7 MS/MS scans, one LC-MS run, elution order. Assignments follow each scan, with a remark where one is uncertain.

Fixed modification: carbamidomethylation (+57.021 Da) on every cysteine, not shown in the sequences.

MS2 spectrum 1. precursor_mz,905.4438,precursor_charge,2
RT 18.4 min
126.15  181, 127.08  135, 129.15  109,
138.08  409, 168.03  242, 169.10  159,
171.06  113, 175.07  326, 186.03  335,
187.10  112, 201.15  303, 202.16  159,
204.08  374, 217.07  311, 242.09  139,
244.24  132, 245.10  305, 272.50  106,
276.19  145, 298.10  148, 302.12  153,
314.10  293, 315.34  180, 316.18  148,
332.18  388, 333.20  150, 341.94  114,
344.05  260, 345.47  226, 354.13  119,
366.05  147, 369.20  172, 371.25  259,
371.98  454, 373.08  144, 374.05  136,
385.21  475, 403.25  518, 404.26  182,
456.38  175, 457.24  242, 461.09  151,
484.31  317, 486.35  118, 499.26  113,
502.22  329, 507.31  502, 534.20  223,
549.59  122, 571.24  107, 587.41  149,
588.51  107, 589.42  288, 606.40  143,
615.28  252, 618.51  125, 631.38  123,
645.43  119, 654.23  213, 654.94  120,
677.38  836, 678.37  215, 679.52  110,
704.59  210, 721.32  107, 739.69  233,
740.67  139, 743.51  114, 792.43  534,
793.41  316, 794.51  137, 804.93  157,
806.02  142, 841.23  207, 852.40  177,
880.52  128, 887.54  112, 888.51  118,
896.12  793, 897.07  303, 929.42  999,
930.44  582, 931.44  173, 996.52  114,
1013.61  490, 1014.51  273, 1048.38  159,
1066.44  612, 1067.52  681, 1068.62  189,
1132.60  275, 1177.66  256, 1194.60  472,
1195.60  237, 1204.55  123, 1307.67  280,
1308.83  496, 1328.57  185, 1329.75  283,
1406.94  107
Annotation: 175.07 y1 +R | 507.31 y5 | 606.40 y6 +V | 677.38 y7 +A | 792.43 y8 +D | 929.42 y9 +H | 1066.44 y10 +H | 1194.60 y11 +Q | 1307.67 y12 +L | 804.93 y15++ +MAV | 201.15 b2 +EA | 332.18 b3 +M | 403.25 b4 +A | 502.22 b5 +V | 615.28 b6 +L | 743.51 b7 +Q | 880.52 b8 +H | 1132.60 b10 +HD | 314.10 b3-H2O | 385.21 b4-H2O | 484.31 b5-H2O | 587.41 a6 | 896.12 p-H2O++ | 404.26 b4 M+1 | 678.37 y7 M+1 | 793.41 y8 M+1 | 930.44 y9 M+1 | 1195.60 y11 M+1
ID: EAMAVLQHHDAVSGTSR selected as M+1
Confidence: 99%
Next best: nothing close
PTMs: none | Molecular formula: C74H121N25O26S

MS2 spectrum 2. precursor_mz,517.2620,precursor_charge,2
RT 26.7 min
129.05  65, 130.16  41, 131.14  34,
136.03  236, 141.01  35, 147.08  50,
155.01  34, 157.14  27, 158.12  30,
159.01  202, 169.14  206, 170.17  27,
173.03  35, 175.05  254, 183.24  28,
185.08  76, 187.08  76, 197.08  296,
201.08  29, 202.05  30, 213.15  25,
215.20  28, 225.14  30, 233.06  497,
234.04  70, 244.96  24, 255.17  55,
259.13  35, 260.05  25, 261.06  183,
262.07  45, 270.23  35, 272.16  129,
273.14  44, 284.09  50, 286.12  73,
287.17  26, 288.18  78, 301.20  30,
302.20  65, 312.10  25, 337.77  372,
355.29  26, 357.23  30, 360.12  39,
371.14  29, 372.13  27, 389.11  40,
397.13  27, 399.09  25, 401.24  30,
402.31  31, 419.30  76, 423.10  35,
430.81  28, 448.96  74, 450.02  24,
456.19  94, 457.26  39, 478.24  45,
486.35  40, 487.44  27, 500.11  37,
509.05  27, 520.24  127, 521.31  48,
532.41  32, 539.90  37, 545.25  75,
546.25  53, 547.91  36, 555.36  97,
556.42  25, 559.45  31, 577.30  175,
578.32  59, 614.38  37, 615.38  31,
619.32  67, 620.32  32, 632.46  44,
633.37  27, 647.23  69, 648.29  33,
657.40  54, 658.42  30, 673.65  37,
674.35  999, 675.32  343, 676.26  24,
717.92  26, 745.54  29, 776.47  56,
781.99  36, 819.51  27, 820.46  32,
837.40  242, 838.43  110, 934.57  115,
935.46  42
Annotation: 175.05 y1 +R | 520.24 y4 +MVN(+0.98) | 261.06 y4++ | 577.30 y5 +G | 674.35 y6 +P | 337.77 y6++ | 837.40 y7 +Y | 934.57 y8 +P | 197.08 b2 +VP | 360.12 b3 +Y | 157.14 y1-H2O | 158.12 y1-NH3 | 272.16 y2-H2O | 169.14 a2 | 136.03 imm(Y) | 521.31 y4 M+1 | 578.32 y5 M+1 | 675.32 y6 M+1 | 838.43 y7 M+1 | 935.46 y8 M+1
ID: VPYPGMVN(+0.98)R
Confidence: 98%
Next best: nothing close
PTMs: deamidation on N8 | Molecular formula: C46H72N12O13S | Mass error: +3.1 ppm

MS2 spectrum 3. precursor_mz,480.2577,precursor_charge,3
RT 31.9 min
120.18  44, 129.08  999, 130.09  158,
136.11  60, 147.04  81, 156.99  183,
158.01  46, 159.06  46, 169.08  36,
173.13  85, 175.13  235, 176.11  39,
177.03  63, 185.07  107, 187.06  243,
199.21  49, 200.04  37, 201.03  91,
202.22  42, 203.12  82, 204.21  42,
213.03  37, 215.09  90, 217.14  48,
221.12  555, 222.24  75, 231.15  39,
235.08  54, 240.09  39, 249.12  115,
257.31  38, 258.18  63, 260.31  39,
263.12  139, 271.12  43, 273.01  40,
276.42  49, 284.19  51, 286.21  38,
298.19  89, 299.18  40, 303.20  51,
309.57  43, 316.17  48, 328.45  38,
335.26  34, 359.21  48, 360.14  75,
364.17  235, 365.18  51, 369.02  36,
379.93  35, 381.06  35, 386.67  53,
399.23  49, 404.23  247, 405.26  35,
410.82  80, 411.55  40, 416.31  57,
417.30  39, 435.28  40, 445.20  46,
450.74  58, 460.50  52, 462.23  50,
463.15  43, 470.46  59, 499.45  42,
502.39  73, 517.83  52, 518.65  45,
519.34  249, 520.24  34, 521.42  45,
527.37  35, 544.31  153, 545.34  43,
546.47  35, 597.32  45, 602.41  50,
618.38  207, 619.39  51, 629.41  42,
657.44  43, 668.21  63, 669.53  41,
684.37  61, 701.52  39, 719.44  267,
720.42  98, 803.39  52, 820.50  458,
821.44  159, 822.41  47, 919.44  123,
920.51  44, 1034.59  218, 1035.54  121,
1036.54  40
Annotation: 175.13 y1 +R | 303.20 y2 +K | 404.23 y3 +T | 519.34 y4 +D | 618.38 y5 +V | 719.44 y6 +T | 820.50 y7 +T | 410.82 y7++ | 919.44 y8 +V | 1034.59 y9 +N(+0.98) | 517.83 y9++ | 258.18 b3 +GVT | 286.21 y2-NH3 | 129.08 a2 | 156.99 b2 or y1-H2O | 203.12 b4++ or y3++ | 120.18 imm(F)
ID: GVTFN(+0.98)VTTVDTKR
Confidence: 98%
Next best: nothing close
PTMs: deamidation on N5 | Molecular formula: C62H103N17O22 | Mass error: +3.4 ppm

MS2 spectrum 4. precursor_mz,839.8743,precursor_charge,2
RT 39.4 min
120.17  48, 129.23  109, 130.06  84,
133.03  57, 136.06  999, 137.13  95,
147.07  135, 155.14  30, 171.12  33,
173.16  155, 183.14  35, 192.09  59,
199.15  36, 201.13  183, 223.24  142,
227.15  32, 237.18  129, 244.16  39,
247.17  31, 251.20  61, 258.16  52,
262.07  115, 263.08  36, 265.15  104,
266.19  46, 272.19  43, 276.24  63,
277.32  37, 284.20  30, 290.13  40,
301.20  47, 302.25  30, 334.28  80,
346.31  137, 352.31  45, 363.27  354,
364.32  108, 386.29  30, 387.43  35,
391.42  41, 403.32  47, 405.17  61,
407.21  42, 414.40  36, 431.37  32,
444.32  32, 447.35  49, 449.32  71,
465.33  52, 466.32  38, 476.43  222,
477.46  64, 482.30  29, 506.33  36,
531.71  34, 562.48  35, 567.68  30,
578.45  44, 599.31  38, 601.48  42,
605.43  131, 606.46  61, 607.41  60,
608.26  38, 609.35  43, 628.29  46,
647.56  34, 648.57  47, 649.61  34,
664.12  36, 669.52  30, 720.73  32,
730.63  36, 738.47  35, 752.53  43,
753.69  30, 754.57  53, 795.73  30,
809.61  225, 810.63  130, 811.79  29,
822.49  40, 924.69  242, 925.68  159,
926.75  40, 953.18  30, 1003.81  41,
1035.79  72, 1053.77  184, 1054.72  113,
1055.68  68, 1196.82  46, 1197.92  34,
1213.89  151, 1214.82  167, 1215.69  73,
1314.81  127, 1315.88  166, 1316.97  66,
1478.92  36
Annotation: 147.07 y1 +K | 276.24 y2 +E | 363.27 y3 +S | 476.43 y4 +I | 605.43 y5 +E | 752.53 y6 +F | 809.61 y7 +G | 924.69 y8 +D | 1053.77 y9 +E | 1213.89 y10 +C | 1314.81 y11 +T | 201.13 b2 +LS | 465.33 b4 +YT | 754.57 b6 +CE | 1315.88 b11 | 129.23 y1-H2O | 183.14 b2-H2O | 447.35 b4-H2O | 173.16 a2 | 346.31 b3-H2O or y3-NH3 | 120.17 imm(F) | 136.06 imm(Y) | 477.46 y4 M+1 | 606.46 y5 M+1 | 810.63 y7 M+1 | 925.68 y8 M+1 | 1054.72 y9 M+1 | 1316.97 b11 M+1
ID: LSYTCEDGFEISEK selected as M+1
Confidence: 99%
Next best: nothing close
PTMs: only the fixed ones | Molecular formula: C72H108N16O28S

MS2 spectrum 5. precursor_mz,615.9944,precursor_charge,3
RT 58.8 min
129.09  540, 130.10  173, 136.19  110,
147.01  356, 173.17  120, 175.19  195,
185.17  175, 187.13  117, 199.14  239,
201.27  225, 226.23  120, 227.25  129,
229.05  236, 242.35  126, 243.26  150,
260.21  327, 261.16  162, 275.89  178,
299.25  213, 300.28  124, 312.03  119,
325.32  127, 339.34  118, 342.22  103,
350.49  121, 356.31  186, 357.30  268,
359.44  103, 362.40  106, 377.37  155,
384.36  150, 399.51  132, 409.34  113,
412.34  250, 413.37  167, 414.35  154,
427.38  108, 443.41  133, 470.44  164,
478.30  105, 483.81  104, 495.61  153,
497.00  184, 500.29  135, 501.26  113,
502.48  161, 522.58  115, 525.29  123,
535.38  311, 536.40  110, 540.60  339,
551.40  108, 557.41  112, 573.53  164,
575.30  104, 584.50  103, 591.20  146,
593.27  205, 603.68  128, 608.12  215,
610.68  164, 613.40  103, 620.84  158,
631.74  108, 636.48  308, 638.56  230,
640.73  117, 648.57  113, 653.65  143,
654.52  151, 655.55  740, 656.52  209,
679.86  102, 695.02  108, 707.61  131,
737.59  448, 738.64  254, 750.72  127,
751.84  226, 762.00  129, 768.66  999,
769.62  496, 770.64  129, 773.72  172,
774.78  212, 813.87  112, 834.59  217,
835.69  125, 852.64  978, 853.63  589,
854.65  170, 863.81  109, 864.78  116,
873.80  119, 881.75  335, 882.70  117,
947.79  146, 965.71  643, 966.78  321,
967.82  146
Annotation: 147.01 y1 +K | 260.21 y2 +L | 535.38 y4 +CD | 636.48 y5 +T | 737.59 y6 +T | 852.64 y7 +N(+0.98) | 965.71 y8 +L | 653.65 y11++ +NLL | 655.55 b6 | 768.66 b7 +L | 881.75 b8 +L | 339.34 b3-H2O | 201.27 a2 | 357.30 b3 or y3-H2O | 536.40 y4 M+1 | 738.64 y6 M+1 | 769.62 b7 M+1 | 853.63 y7 M+1 | 882.70 b8 M+1 | 966.78 y8 M+1
ID: DLKPSNLLLN(+0.98)TTCDLK
Confidence: 50%
Next best: DLKPSNLLIN(+0.98)TTCDLK, 50%
The sequence fits with Ile and with Leu.

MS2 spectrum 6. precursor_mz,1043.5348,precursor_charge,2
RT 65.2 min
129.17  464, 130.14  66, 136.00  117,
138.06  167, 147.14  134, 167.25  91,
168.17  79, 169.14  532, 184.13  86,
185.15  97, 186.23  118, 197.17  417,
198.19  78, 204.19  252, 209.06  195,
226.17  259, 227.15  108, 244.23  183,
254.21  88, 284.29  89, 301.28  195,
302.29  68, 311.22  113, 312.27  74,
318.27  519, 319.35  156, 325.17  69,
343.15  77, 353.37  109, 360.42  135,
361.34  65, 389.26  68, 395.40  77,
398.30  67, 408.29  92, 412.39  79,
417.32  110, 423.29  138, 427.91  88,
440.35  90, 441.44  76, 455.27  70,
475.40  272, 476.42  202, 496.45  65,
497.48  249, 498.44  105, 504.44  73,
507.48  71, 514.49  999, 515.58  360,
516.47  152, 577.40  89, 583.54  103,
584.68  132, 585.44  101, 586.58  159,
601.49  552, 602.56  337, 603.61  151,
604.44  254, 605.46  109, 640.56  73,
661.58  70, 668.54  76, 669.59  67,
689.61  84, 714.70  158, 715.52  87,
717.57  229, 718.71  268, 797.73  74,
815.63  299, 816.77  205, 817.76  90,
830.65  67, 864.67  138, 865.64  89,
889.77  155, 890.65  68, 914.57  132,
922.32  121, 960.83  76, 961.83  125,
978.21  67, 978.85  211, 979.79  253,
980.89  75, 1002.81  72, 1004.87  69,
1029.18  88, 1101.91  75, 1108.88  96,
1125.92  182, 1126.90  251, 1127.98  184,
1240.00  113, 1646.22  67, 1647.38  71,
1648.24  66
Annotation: 147.14 y1 +K | 204.19 y2 +G | 318.27 y3 +N | 417.32 y4 +V | 514.49 y5 +P | 601.49 y6 +S | 714.70 y7 +L | 815.63 y8 +T | 244.23 b2 +DK | 440.35 b4 +PV | 129.17 y1-H2O | 186.23 y2-H2O | 301.28 y3-NH3 | 496.45 y5-H2O | 497.48 y5-NH3 | 583.54 y6-H2O | 797.73 y8-H2O | 226.17 b2-H2O | 423.29 b4-NH3 | 412.39 a4 | 498.44 y5-NH3 M+1 | 515.58 y5 M+1 | 715.52 y7 M+1
ID: DKPVYDELFYTLSPVNGK selected as M+1
Confidence: 99%
Next best: nothing close
PTMs: none | Molecular formula: C97H145N21O30 | Source protein: EH domain containing 4 (EHD4, A0A4X1V093) | Taxon: Sus scrofa

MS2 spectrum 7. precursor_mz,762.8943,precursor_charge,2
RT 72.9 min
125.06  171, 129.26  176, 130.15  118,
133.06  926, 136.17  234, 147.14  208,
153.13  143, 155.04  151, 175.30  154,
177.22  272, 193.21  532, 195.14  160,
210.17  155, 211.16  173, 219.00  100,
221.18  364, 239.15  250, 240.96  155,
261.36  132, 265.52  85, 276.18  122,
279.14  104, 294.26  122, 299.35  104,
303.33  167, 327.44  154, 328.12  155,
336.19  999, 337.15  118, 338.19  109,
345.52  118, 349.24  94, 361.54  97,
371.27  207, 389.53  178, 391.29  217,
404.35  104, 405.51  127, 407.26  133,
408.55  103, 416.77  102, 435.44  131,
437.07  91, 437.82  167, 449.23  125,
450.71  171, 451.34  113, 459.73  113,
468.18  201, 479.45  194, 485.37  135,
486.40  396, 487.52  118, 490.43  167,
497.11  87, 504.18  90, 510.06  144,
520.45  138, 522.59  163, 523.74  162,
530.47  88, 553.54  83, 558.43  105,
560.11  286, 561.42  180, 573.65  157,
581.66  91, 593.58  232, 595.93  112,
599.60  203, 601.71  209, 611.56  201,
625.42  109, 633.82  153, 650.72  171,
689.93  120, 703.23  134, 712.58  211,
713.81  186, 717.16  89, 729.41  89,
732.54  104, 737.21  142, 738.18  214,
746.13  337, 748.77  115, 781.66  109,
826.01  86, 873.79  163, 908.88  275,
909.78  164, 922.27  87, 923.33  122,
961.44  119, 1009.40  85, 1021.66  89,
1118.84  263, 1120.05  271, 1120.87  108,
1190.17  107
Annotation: 147.14 y1 +K | 294.26 y2 +F | 520.45 y4 +LL | 748.77 y6 +N(+0.98)L | 1021.66 y8 +LC | 1118.84 y9 +P | 221.18 b2 +GY | 336.19 b3 +D | 504.18 b5 +AP | 129.26 y1-H2O | 486.40 b5-H2O | 193.21 a2 | 407.26 b4 or y3 | 136.17 imm(Y) | 487.52 b5-H2O M+1
ID: GYDAPLCN(+0.98)LLLFK
Confidence: 98%
Next best: nothing close
PTMs: deamidation on N8 | Molecular formula: C71H109N15O20S | Mass error: +3.0 ppm | Source protein: long-chain-fatty-acid--CoA ligase (ACSL4, A0A0B8RW50) | Taxon: Sus scrofa

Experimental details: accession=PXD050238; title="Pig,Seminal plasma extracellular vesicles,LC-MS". The sample analysed here came from Sus scrofa domesticus. Proteomics of seminal plasma extracellular vesicles from boars with extremely high or low sperm motility, to find protein biomarkers related to sperm motility. Twelve boars were studied, six per motility group. Sample conditions: strain: Yorkshire; material: seminal plasma extracellular vesicles; extract: ultracentrifugation-isolated vesicles, urea lysis, FASP trypsin digest. Protease: trypsin. Fragment spectra were generated by HCD and measured on Orbitrap Fusion. Fragment m/z values are accurate only to about 0.5.